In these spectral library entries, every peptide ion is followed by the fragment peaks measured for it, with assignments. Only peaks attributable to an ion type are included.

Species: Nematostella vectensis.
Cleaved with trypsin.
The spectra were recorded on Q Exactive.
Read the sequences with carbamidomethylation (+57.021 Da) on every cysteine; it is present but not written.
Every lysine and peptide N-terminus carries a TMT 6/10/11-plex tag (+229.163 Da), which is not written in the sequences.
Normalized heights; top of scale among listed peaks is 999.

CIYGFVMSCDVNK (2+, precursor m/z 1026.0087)
120.080;45 = immonium F
230.169;999 = cleaved tag
362.204;115 = a1
376.274;271 = y1
390.199;395 = b1
475.287;77 = a2
490.316;132 = y2
503.282;150 = b2
589.384;157 = y3
638.347;42 = a3
666.344;95 = b3
723.364;73 = b4
842.437;73 = a5
864.436;33 = y5
870.432;115 = b5
951.471;45 = y6
969.502;66 = b6
Assignment confidence: 0.99